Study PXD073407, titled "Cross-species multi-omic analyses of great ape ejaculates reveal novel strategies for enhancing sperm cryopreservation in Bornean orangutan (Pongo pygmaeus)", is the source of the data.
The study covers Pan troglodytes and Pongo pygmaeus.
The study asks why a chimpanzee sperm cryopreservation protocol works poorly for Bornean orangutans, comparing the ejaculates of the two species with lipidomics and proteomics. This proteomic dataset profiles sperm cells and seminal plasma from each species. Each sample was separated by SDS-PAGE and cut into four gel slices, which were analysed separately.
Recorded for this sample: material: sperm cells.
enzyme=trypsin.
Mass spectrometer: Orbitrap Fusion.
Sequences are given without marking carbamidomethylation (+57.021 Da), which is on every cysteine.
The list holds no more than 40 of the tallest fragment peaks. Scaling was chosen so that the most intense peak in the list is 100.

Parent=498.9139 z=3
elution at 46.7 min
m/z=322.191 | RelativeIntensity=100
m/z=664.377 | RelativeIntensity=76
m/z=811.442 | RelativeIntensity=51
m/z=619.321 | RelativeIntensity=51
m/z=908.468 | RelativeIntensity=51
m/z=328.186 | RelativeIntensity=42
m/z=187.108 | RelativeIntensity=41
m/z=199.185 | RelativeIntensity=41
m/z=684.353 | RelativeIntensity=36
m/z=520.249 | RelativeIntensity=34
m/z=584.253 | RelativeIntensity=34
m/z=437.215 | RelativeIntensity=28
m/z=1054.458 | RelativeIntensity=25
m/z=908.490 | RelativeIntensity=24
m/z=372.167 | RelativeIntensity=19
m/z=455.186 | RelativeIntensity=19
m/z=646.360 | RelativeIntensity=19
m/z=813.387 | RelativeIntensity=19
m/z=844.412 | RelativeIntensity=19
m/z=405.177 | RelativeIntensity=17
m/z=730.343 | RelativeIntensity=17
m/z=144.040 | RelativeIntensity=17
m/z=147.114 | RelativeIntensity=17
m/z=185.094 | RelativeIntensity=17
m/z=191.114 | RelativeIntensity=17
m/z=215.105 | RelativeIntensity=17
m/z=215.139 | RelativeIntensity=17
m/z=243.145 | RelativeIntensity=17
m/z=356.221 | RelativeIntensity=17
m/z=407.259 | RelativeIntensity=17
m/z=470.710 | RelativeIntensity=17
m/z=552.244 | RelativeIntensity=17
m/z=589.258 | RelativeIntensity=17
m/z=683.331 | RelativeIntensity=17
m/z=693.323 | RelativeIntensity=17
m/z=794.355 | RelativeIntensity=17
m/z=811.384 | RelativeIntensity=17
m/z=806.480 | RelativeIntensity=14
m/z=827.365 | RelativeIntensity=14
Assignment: VDIIENQVM[+15.9949]DFR 99%
PTMs: oxidation on M9
Calculated mass: 1493.7184 Da
Precursor mass error: +1.0 ppm
Explained intensity: 42%
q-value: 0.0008
Protein match: Glutathione S-transferase (CK820_G0043735, A0A6D2X6L8)
Residues: 101-112
Protein's organism: Pan troglodytes
What each peak is:
m/z=322.191 | RelativeIntensity=100 | ann=y_2
m/z=664.377 | RelativeIntensity=76 | ann=n/a
m/z=811.442 | RelativeIntensity=51 | ann=n/a
m/z=619.321 | RelativeIntensity=51 | ann=y_5-CH4SO
m/z=908.468 | RelativeIntensity=51 | ann=n/a
m/z=328.186 | RelativeIntensity=42 | ann=b_3
m/z=187.108 | RelativeIntensity=41 | ann=a_2
m/z=199.185 | RelativeIntensity=41 | ann=n/a
m/z=684.353 | RelativeIntensity=36 | ann=b_6
m/z=520.249 | RelativeIntensity=34 | ann=n/a
m/z=584.253 | RelativeIntensity=34 | ann=y_4
m/z=437.215 | RelativeIntensity=28 | ann=y_3
m/z=1054.458 | RelativeIntensity=25 | ann=y_8
m/z=908.490 | RelativeIntensity=24 | ann=n/a
m/z=372.167 | RelativeIntensity=19 | ann=n/a
m/z=455.186 | RelativeIntensity=19 | ann=n/a
m/z=646.360 | RelativeIntensity=19 | ann=n/a
m/z=813.387 | RelativeIntensity=19 | ann=n/a
m/z=844.412 | RelativeIntensity=19 | ann=n/a
m/z=405.177 | RelativeIntensity=17 | ann=n/a
m/z=730.343 | RelativeIntensity=17 | ann=n/a
m/z=144.040 | RelativeIntensity=17 | ann=n/a
m/z=147.114 | RelativeIntensity=17 | ann=n/a
m/z=185.094 | RelativeIntensity=17 | ann=n/a
m/z=191.114 | RelativeIntensity=17 | ann=n/a
m/z=215.105 | RelativeIntensity=17 | ann=b_2
m/z=215.139 | RelativeIntensity=17 | ann=n/a
m/z=243.145 | RelativeIntensity=17 | ann=n/a
m/z=356.221 | RelativeIntensity=17 | ann=internal IIE
m/z=407.259 | RelativeIntensity=17 | ann=n/a
m/z=470.710 | RelativeIntensity=17 | ann=n/a
m/z=552.244 | RelativeIntensity=17 | ann=n/a
m/z=589.258 | RelativeIntensity=17 | ann=n/a
m/z=683.331 | RelativeIntensity=17 | ann=y_5
m/z=693.323 | RelativeIntensity=17 | ann=n/a
m/z=794.355 | RelativeIntensity=17 | ann=y_6-NH3
m/z=811.384 | RelativeIntensity=17 | ann=y_6
m/z=806.480 | RelativeIntensity=14 | ann=n/a
m/z=827.365 | RelativeIntensity=14 | ann=n/a